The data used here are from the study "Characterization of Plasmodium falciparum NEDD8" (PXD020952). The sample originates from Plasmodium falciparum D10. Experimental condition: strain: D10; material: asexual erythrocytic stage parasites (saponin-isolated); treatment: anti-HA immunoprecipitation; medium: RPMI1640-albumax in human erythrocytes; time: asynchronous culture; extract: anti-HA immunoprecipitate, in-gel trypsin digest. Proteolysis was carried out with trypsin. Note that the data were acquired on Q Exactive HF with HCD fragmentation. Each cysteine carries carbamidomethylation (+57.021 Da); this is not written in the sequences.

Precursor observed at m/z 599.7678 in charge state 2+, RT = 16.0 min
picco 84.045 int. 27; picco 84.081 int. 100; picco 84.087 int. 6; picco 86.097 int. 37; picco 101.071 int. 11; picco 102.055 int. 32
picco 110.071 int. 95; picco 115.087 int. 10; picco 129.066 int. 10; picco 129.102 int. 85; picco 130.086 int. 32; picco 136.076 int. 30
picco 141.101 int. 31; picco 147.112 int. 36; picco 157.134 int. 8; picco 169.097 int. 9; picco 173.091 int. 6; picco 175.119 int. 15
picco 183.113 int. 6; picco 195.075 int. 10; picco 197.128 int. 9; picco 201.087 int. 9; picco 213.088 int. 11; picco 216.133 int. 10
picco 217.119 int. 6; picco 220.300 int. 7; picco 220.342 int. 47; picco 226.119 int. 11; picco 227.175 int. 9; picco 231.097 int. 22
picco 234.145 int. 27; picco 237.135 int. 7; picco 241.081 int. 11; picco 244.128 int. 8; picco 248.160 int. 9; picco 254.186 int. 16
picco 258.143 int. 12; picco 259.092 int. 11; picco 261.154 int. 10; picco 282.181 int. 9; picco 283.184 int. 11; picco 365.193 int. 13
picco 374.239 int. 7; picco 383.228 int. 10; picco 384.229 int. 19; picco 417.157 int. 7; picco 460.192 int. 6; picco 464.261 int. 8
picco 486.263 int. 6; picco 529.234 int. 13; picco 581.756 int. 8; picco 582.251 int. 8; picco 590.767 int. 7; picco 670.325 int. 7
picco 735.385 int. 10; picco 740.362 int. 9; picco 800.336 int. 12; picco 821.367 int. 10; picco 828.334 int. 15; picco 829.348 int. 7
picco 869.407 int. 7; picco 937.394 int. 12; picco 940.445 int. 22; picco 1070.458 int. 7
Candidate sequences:
* EEAEALYHSK with a sodium ion in place of a proton (+21.982 Da) (unlocalised)	90%
Protein match: Keratin, type II cytoskeletal 2 epidermal (KRT2, P35908); Protein's organism: Homo sapiens; Precursor neutral mass: 1197.521 Da
Fragment assignments:
picco 84.045 int. 27 (E-H2O immonium); picco 84.081 int. 100 (K-NH3 immonium); picco 84.087 int. 6 (?); picco 86.097 int. 37 (L/I immonium); picco 101.071 int. 11 (?); picco 102.055 int. 32 (a_1)
picco 110.071 int. 95 (H immonium); picco 115.087 int. 10 (?); picco 129.066 int. 10 (?); picco 129.102 int. 85 (y_1-H2O); picco 130.086 int. 32 (y_1-NH3); picco 136.076 int. 30 (Y immonium)
picco 141.101 int. 31 (?); picco 147.112 int. 36 (y_1); picco 157.134 int. 8 (?); picco 169.097 int. 9 (?); picco 173.091 int. 6 (?); picco 175.119 int. 15 (?)
picco 183.113 int. 6 (?); picco 195.075 int. 10 (?); picco 197.128 int. 9 (?); picco 201.087 int. 9 (?); picco 213.088 int. 11 (?); picco 216.133 int. 10 (y_2-H2O)
picco 217.119 int. 6 (y_2-NH3); picco 220.300 int. 7 (?); picco 220.342 int. 47 (?); picco 226.119 int. 11 (?); picco 227.175 int. 9 (?); picco 231.097 int. 22 (a_2)
picco 234.145 int. 27 (y_2); picco 237.135 int. 7 (?); picco 241.081 int. 11 (b_2-H2O); picco 244.128 int. 8 (?); picco 248.160 int. 9 (?); picco 254.186 int. 16 (?)
picco 258.143 int. 12 (?); picco 259.092 int. 11 (b_2); picco 261.154 int. 10 (?); picco 282.181 int. 9 (?); picco 283.184 int. 11 (?); picco 365.193 int. 13 (?)
picco 374.239 int. 7 (?); picco 383.228 int. 10 (?); picco 384.229 int. 19 (?); picco 417.157 int. 7 (?); picco 460.192 int. 6 (?); picco 464.261 int. 8 (?)
picco 486.263 int. 6 (?); picco 529.234 int. 13 (?); picco 581.756 int. 8 (?); picco 582.251 int. 8 (?); picco 590.767 int. 7 (parent-H2O++); picco 670.325 int. 7 (?)
picco 735.385 int. 10 (?); picco 740.362 int. 9 (?); picco 800.336 int. 12 (a_7); picco 821.367 int. 10 (?); picco 828.334 int. 15 (b_7); picco 829.348 int. 7 (?)
picco 869.407 int. 7 (y_7); picco 937.394 int. 12 (?); picco 940.445 int. 22 (y_8); picco 1070.458 int. 7 (?)